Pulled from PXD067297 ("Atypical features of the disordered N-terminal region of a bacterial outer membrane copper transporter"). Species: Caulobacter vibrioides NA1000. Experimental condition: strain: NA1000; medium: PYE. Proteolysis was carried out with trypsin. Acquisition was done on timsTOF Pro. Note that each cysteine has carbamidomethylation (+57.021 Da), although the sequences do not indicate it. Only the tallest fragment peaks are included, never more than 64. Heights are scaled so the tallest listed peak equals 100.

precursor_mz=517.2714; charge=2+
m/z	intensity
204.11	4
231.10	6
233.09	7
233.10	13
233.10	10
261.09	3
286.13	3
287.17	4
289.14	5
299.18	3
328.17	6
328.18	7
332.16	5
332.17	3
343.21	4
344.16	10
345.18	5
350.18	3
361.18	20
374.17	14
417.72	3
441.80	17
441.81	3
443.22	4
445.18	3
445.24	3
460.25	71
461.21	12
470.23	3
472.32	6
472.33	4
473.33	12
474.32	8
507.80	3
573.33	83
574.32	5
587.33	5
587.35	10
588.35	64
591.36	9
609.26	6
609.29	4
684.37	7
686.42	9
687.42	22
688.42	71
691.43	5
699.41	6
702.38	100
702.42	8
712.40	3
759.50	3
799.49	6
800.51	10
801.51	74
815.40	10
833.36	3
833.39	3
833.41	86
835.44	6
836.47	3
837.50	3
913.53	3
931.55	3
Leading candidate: SLMELVADR
P(correct): 99%
Modifications: none
Molecular formula: C43H76N12O15S
Monoisotopic mass: 1032.5274 Da
Intensity explained: 47%
Taxon: Caulobacter vibrioides
Observed mass: 1032.528 Da
Order not fixed by the main ion series: S1-L2, A7-R9
Ion assignments: {"y6": 702.38, "y7": 833.41, "y5": 573.33, "y4": 460.25, "y3": 361.18, "LME internal": 374.17, "ME-CO internal": 233.10, "b4": 461.21, "y7-H2O": 815.40, "b3": 332.16, "y5(2+)": 287.17, "y4-NH3": 443.22, "ME internal": 261.09}